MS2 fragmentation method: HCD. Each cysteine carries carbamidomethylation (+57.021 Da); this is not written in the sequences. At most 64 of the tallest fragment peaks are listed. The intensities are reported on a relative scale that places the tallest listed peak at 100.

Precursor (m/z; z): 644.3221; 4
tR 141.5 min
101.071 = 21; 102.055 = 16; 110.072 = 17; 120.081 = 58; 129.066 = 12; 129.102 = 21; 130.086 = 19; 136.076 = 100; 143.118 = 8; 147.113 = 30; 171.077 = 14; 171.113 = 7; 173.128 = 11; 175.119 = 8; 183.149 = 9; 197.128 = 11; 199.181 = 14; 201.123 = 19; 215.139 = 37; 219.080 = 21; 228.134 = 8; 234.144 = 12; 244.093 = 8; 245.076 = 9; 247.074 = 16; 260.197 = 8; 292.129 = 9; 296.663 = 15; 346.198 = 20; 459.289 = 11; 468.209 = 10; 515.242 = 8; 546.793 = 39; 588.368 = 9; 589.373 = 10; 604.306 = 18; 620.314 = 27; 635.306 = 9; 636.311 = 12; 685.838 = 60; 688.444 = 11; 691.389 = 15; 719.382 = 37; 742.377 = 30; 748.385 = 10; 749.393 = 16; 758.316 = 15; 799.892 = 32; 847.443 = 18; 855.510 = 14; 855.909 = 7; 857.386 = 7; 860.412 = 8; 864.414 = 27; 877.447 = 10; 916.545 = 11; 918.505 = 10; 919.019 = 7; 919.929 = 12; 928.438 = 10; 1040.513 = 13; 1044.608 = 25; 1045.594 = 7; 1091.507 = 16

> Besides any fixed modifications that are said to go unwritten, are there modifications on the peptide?
No modifications to list.

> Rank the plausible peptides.
AGSRTFVQEDIYDEFVERSVAR
Confidence in the match: near certain, 99%

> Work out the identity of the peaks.
a2 = 101.071; imm E = 102.055; imm F = 120.081; b2 = 129.066; imm Y = 136.076; int(VA-28) = 143.118; int(VA) = 171.113; y1 = 175.119; int(VQ) = 228.134; int(ED) = 245.076; y9^2 = 546.793; y10^2 = 604.306; b6 = 620.314; y11^2 = 685.838; a7 = 691.389; b7 = 719.382; y12^2 = 742.377; y13^2 = 799.892; b8 = 847.443; y14-17^2 = 855.909; y14^2 = 864.414; y15-17^2 = 919.929; y15^2 = 928.438; b10 = 1091.507

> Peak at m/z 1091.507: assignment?
At m/z 1091.507: b10, corresponding to the first 10 residues (AGSRTFVQED), charge 1+.

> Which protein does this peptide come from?
Aldehyde dehydrogenase, mitochondrial (ALDH2, P05091), residues 321 to 342.

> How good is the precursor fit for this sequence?
That is an error of +3.2 ppm, since the calculated m/z is 644.3200.

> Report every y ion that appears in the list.
y1, y9, y10, y11, y12, y13, y14 and y15.